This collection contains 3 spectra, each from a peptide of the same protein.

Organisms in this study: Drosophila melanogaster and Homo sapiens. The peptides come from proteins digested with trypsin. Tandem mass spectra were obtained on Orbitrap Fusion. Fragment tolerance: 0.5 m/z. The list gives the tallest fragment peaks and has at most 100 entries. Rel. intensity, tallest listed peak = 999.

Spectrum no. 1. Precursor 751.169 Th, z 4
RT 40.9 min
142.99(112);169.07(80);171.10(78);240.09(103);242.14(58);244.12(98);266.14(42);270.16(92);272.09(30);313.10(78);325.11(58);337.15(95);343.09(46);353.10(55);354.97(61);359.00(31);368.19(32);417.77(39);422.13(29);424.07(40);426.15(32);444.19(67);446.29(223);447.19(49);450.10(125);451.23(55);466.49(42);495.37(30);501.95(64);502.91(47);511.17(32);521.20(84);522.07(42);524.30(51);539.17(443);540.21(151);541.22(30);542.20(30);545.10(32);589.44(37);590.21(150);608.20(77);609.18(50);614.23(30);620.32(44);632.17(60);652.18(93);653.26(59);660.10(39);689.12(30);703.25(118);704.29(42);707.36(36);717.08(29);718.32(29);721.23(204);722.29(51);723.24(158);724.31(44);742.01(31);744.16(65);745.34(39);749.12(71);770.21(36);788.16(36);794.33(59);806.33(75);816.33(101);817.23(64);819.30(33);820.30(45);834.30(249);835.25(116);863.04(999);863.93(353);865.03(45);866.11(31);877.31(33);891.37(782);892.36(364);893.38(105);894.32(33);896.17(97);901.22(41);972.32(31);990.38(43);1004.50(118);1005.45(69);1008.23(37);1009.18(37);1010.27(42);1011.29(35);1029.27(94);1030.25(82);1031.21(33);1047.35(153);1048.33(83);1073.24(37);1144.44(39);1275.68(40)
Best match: AVAAMTSSSLAGMVPPAALASILPAALPVAPR (confidence 99%)
Fragment matches: 142.99 a2+, 171.10 b2+, 242.14 b3+, 270.16 y5++, 272.09 y2+, 313.10 b4+, 343.09 y3+, 444.19 b5+, 446.29 y9++, 521.20 y5-H2O+, 539.17 y5+, 540.21 y5+ 13C, 545.10 b6+, 632.17 b7+, 652.18 y6+, 723.24 y7+, 724.31 y7+ 13C, 794.33 y8+, 863.04 y18++, 891.37 y9+, 892.36 y9+ 13C, 972.32 b11-H2O+, 990.38 b11+, 1004.50 y10+, 1005.45 y10+ 13C, 1029.27 b12-H2O+, 1047.35 b12+, 1048.33 b12+ 13C, 1275.68 y13+

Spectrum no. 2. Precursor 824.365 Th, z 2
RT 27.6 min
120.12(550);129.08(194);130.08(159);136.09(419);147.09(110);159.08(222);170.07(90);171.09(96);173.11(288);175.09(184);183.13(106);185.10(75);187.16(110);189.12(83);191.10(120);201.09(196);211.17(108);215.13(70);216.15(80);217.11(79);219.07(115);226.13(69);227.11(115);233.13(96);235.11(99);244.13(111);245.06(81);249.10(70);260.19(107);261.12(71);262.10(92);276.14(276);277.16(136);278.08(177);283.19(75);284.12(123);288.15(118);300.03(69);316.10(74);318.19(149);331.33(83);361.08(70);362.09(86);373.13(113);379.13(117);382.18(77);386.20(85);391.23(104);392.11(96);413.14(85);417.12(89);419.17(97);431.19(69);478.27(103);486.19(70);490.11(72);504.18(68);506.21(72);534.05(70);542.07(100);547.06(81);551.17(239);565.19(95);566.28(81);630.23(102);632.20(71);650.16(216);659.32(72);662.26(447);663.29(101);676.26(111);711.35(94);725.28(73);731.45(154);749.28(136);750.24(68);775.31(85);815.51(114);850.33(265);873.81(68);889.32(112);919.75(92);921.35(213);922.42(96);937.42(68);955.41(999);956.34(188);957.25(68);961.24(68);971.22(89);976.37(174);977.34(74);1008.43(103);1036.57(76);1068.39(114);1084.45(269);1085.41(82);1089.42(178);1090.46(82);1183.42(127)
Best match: TSFEDFATVVC(+57.02)EDK (confidence 99%)
Fragment matches: 120.12 imm. F, 129.08 y1-H2O+, 147.09 y1+, 171.09 b2-H2O+, 189.12 b2+, 262.10 y2+, 373.13 y3-H2O+, 391.23 y3+, 534.05 y4-NH3+, 551.17 y4+, 632.20 y5-H2O+, 650.16 y5+, 749.28 y6+, 750.24 y6+ 13C, 815.51 parent-H2O++, 850.33 y7+, 921.35 y8+, 922.42 y8+ 13C, 1068.39 y9+, 1183.42 y10+

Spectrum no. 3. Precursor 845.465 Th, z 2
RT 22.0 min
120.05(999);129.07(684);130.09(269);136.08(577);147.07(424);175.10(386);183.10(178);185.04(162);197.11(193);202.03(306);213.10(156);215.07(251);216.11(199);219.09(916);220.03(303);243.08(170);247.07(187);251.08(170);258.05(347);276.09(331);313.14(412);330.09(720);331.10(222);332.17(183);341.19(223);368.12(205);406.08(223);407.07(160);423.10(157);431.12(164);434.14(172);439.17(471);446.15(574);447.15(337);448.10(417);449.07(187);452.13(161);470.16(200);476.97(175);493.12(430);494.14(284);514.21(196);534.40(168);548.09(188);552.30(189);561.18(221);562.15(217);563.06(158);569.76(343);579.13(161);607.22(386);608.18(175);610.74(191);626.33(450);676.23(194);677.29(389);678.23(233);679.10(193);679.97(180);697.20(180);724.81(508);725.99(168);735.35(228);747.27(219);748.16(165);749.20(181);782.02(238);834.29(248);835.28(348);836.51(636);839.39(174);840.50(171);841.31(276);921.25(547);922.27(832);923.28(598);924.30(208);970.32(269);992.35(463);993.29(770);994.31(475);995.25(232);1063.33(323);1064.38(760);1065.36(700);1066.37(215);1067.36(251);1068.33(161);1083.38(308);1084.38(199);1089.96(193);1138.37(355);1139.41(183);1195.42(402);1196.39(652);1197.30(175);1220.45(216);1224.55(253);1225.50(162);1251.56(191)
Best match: KLVEHLEAFALYEK (confidence 99%)
Fragment matches: 120.05 imm. F, 129.07 y1-H2O+, 136.08 imm. Y, 147.07 y1+, 276.09 y2+, 313.14 a3+, 341.19 b3+, 439.17 y3+, 470.16 b4+, 552.30 y4+, 607.22 b5+, 608.18 b5+ 13C, 724.81 y12++, 836.51 parent-H2O++, 841.31 y7+, 970.32 y8+, 1083.38 y9+, 1084.38 y9+ 13C, 1220.45 y10+, 1251.56 b11+

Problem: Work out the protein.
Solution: LD24714p (Prp40, Q9VQK5, Drosophila melanogaster).

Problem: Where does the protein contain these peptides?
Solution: AVAAMTSSSLAGMVPPAALASILPAALPVAPR (143-174), TSFEDFATVVCEDK (530-543), KLVEHLEAFALYEK (606-619).

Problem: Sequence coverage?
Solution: Sequence coverage is 7% (60 of 806 residues).